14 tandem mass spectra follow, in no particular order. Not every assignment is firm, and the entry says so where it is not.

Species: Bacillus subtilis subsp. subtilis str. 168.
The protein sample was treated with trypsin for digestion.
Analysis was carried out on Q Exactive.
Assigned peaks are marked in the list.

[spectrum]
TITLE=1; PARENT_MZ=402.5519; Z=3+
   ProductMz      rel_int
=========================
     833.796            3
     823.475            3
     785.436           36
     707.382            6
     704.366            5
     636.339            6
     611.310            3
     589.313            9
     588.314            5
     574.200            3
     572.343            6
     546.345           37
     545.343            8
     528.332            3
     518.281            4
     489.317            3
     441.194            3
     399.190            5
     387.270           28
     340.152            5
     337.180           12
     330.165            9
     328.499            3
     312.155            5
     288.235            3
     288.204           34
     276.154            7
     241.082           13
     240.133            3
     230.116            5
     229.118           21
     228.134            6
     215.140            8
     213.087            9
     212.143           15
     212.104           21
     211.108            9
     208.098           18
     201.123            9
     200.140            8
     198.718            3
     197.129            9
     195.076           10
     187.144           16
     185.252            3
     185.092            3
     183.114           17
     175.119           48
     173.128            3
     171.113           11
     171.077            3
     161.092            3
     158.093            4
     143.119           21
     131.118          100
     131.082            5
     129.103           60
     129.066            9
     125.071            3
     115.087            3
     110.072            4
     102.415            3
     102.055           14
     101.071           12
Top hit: unidentified

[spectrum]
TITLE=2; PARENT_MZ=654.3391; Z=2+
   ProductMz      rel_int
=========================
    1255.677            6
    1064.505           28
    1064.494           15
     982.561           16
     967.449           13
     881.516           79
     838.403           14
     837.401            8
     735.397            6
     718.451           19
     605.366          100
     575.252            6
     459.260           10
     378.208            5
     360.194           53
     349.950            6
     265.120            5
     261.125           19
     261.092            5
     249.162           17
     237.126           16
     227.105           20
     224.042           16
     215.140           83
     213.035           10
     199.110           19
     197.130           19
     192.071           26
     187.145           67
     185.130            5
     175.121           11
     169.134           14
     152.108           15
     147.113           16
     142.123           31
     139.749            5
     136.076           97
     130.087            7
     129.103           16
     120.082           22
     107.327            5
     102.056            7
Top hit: unidentified

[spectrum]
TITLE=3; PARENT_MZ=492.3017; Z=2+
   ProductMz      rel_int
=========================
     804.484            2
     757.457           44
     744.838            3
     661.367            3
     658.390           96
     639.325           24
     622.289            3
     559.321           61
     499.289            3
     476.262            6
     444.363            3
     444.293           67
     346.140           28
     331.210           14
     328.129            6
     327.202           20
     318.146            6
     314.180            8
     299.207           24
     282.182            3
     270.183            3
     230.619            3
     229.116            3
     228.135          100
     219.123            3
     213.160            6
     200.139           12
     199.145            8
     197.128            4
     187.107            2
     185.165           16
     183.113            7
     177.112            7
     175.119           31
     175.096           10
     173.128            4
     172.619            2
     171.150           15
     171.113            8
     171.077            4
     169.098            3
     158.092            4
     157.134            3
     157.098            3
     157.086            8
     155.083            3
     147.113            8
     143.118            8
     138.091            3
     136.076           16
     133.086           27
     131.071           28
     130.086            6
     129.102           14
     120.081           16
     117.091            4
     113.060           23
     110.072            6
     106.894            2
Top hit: unidentified

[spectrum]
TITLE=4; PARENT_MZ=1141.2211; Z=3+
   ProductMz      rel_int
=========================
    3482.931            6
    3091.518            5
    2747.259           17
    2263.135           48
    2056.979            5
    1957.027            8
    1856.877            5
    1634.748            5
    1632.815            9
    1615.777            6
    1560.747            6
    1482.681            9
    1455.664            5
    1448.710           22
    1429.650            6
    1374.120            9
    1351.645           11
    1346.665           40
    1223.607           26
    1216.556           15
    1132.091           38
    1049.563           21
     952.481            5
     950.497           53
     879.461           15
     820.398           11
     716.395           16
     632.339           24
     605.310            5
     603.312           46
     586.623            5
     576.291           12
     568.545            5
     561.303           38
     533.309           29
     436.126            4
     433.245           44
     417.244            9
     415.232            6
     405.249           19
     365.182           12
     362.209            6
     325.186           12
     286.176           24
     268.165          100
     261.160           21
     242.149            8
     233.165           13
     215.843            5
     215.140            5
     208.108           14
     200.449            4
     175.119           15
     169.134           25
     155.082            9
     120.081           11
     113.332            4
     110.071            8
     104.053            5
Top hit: none found

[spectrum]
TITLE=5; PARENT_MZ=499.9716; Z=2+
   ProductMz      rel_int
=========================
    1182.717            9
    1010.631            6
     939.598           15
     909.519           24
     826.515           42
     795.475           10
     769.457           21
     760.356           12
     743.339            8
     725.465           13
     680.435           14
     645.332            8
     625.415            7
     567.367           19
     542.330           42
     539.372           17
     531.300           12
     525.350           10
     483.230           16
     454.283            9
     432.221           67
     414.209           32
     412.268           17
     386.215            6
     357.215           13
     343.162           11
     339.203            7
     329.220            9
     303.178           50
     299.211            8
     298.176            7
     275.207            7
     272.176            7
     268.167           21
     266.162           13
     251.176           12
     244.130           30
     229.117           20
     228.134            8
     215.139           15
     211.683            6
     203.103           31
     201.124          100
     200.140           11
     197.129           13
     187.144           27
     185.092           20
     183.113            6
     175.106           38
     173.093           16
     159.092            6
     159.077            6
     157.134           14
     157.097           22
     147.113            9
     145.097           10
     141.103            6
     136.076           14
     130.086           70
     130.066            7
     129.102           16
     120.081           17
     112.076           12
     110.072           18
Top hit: unassigned

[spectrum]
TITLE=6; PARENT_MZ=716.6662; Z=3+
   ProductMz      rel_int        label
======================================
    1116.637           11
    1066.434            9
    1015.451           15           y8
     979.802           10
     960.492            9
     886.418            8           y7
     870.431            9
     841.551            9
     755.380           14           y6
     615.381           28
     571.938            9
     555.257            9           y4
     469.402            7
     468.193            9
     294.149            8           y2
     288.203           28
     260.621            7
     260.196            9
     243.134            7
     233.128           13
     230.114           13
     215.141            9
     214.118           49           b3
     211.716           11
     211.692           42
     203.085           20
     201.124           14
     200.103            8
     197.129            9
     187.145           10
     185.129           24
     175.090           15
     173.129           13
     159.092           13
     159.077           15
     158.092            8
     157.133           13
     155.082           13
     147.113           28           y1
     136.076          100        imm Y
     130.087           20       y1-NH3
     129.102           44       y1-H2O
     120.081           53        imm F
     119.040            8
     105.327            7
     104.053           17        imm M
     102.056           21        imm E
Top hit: GGVYSEGPMAALEMSLNFM[+15.9949]K
Match confidence: 90%
Monoisotopic mass: 2146.9737 Da

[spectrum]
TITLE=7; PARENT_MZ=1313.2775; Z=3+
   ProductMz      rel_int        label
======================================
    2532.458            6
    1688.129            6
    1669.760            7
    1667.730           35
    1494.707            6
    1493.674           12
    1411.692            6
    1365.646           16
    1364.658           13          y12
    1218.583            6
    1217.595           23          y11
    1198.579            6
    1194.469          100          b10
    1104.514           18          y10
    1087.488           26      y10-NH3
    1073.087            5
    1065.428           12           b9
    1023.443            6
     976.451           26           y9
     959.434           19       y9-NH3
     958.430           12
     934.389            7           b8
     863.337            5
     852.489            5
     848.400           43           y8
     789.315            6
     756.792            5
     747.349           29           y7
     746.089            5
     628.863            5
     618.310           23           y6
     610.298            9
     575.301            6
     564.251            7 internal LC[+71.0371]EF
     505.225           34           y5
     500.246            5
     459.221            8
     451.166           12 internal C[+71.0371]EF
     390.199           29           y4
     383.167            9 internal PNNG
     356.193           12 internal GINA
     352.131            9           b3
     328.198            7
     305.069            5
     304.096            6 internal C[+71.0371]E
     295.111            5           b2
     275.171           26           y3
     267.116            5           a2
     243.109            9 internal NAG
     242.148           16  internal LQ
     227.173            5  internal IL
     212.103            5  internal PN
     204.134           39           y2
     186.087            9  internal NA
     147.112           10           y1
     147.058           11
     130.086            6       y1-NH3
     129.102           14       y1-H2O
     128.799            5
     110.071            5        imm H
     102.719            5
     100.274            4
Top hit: MYGLSC[+71.0371]HAMEPNNGINAGILLC[+71.0371]EFLQQTELDDAGK
Match confidence: 90%

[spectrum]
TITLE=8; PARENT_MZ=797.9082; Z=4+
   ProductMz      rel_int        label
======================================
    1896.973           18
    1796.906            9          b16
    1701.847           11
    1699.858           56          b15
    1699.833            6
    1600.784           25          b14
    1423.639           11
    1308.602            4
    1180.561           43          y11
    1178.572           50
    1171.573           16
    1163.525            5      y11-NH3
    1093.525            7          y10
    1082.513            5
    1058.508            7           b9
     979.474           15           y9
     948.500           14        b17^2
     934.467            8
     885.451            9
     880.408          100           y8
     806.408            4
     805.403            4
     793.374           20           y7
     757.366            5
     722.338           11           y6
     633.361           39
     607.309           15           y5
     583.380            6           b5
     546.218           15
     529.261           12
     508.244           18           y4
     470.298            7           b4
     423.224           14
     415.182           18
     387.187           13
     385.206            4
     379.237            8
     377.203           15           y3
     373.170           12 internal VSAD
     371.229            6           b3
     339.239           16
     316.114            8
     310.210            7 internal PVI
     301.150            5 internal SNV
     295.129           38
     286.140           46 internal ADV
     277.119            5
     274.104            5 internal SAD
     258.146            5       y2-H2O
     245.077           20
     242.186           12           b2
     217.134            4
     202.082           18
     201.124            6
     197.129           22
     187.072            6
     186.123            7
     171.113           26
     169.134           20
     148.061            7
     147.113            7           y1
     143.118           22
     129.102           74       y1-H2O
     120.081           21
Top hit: LKEVLDAC[+71.0371]DIKDADVPVISNVSADVMTEK
Match confidence: 90%

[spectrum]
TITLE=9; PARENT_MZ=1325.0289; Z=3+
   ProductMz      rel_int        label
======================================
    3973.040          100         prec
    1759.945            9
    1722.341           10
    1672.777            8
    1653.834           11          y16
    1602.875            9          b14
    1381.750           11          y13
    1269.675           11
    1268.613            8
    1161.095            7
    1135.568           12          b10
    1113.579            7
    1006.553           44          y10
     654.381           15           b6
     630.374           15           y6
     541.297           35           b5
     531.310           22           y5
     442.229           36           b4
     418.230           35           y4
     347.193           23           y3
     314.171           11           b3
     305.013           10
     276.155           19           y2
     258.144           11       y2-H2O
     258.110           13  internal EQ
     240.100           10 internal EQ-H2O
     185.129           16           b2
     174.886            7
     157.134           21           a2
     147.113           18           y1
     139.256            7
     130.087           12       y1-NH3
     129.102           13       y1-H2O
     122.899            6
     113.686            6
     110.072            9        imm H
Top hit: AIEQVLQSEHIQLLGVHC[+71.0371]HIGSQIFDTAGFVLAAEK
Match confidence: 90%

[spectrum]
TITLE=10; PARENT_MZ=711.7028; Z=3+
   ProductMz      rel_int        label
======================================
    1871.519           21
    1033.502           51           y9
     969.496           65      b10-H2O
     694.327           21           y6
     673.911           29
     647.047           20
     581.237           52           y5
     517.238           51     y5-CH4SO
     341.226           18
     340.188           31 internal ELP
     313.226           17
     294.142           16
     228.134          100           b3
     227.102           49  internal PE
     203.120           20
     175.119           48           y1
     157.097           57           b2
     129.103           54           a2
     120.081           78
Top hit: GVAIIMVSSELPEILGM[+15.9949]SDR
Match confidence: 90%
Monoisotopic mass: 2132.0857 Da

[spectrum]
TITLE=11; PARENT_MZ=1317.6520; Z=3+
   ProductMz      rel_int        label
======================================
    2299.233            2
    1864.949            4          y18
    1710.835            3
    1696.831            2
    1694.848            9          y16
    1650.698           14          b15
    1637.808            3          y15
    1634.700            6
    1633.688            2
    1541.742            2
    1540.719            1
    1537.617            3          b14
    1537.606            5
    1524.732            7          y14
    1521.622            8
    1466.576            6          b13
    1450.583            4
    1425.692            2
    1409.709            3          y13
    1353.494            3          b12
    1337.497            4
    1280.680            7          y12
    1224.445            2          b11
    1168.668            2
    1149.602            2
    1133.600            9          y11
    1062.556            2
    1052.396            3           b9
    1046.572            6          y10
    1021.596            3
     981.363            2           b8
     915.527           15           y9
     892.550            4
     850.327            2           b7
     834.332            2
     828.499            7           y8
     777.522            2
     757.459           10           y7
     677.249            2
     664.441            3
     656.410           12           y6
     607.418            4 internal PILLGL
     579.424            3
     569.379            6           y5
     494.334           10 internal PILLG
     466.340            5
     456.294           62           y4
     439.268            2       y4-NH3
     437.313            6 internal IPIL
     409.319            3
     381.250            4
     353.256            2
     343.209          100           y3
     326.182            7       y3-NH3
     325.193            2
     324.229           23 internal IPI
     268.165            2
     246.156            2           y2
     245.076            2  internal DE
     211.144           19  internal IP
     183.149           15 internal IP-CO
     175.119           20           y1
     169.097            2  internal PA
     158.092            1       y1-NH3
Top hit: WVGM[+15.9949]C[+71.0371]GEMAGDEIAIPILLGLGLDEFSMSATSILPAR
Match confidence: 50%
Alternatives: WVGMC[+71.0371]GEM[+15.9949]AGDEIAIPILLGLGLDEFSMSATSILPAR (40%)

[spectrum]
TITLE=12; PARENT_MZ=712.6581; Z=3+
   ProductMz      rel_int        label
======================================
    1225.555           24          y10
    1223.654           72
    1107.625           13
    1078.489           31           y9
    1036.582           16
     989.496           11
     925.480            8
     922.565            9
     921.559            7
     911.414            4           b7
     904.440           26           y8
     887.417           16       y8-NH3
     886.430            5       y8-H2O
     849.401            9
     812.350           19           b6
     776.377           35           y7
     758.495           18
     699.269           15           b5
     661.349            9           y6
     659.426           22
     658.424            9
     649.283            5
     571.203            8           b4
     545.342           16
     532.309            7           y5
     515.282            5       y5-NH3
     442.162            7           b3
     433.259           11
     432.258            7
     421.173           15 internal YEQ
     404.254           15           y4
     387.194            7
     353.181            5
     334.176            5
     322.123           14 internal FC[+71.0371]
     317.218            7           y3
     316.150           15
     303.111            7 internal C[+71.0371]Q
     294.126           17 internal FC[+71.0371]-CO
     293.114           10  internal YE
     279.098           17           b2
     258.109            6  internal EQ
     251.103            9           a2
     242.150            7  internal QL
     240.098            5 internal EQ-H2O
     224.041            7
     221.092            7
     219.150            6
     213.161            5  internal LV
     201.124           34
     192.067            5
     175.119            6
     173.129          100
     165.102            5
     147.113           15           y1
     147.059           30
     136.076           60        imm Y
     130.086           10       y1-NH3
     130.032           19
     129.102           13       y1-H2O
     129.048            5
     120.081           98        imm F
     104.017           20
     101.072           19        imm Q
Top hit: YDYEQLVFC[+71.0371]QDEQSGLK
Match confidence: 90%

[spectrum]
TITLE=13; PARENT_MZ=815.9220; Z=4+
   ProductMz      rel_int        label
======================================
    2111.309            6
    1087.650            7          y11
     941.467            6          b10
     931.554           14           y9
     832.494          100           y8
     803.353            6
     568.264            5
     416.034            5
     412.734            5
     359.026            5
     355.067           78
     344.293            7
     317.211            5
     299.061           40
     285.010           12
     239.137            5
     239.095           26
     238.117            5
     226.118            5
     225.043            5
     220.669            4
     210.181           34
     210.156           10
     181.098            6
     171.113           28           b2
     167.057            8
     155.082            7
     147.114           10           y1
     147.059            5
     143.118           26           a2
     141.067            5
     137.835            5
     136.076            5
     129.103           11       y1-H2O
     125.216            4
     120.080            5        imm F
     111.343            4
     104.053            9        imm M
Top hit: AVATNEVNAAMGTIC[+71.0371]ATPTAGSAGVVPGTLFAVK
Match confidence: 60%
Alternatives: none of these (40%)

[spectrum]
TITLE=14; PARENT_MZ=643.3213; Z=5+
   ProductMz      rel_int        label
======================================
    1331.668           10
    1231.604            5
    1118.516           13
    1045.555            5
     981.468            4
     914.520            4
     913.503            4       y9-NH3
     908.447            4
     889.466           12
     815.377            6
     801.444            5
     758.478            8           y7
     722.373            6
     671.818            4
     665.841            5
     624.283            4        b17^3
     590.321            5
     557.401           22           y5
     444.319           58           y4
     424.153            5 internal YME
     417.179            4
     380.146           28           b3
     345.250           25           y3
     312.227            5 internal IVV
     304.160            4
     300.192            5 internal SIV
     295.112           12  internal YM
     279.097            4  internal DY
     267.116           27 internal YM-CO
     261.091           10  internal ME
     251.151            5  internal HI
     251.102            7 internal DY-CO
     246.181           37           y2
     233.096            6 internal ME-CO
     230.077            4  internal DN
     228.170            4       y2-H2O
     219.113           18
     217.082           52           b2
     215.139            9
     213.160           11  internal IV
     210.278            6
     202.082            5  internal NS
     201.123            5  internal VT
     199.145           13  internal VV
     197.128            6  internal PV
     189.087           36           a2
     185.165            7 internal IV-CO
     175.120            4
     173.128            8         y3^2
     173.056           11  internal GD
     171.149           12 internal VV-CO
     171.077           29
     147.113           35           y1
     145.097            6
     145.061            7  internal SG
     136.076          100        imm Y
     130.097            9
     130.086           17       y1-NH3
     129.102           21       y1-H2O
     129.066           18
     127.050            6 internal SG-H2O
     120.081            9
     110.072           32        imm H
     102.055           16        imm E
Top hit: TDYMEPVTHTESGTAHIVLAEGDNSIVVVK
Match confidence: 90%
Monoisotopic mass: 3211.5707 Da